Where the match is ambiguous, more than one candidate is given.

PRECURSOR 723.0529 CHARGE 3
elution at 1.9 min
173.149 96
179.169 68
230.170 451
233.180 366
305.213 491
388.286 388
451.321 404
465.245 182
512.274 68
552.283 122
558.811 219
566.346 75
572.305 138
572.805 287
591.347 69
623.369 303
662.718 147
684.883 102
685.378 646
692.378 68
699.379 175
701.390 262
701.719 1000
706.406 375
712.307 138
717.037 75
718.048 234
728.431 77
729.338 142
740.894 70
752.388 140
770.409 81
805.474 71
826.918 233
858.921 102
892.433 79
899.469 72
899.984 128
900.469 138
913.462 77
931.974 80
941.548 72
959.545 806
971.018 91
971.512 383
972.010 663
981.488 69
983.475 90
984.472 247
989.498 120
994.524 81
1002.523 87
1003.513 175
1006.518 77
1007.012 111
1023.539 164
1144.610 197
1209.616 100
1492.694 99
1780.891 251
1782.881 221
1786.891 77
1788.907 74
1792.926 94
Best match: (+304.21)-C(+57.02)SC(+57.02)K(+304.21)PGVM(+15.99)GDK(+304.21)
Certainty: very high, 99%
Share of listed intensity explained: 42%; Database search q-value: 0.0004; Protein's organism: Homo sapiens; Measured neutral mass: 2166.137 Da
Identified fragments:
451.321: y1
566.346: y2
623.369: y3
770.409: y4
1023.539: y7
512.274: y7²⁺
728.431: y8²⁺
465.245: b1
552.283: b2
712.307: b3
1144.610: b4
572.805: b4²⁺
699.379: b7²⁺
858.921: b10²⁺
706.406: y4-CH4SO
752.388: y4-H2O
805.474: y5-CH4SO
959.545: y7-CH4SO
1006.518: y7-NH3
701.719: parent-CH4SO³⁺
305.213: cleaved tag

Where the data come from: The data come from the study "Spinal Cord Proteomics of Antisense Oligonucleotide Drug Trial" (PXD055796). The sample analysed here came from Homo sapiens. The digestion used trypsin. Spectra were recorded on Orbitrap Astral using HCD fragmentation.